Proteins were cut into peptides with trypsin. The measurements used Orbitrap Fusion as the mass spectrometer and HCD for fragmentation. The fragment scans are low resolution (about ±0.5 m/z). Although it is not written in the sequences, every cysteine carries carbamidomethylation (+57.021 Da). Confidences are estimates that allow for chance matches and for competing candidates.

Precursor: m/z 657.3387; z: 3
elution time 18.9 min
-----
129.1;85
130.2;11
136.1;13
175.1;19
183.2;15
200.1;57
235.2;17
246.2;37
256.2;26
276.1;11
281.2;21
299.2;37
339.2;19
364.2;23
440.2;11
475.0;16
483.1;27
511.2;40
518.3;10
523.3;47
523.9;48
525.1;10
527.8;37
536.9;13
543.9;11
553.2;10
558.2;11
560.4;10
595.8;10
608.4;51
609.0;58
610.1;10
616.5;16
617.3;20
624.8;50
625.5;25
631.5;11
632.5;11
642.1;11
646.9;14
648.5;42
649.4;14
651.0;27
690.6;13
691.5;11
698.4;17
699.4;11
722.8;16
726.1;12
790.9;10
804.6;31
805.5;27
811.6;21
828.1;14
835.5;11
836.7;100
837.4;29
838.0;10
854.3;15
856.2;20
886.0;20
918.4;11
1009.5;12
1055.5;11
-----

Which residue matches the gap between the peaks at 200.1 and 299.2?
The step is 99.1; valine (V) has residue mass 99.1 and matches it.

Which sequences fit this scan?
  AKVPLQTLHM(+15.99)TSENQEK [secure, 99%]

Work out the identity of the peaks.
276.1 (y2 +EK) | 518.3 (y4 +NQ) | 835.5 (y7 +TSE) | 560.4 (y9++ +HM(+15.99)) | 617.3 (y10++ +L) | 836.7 (y14++) | 558.2 (y14+++) | 886.0 (y15++ +V) | 200.1 (b2 +AK) | 299.2 (b3 +V) | 523.3 (b14+++) | 609.0 (b16+++ +QE) | 129.1 (y1-H2O) | 183.2 (b2-NH3) | 281.2 (b3-H2O)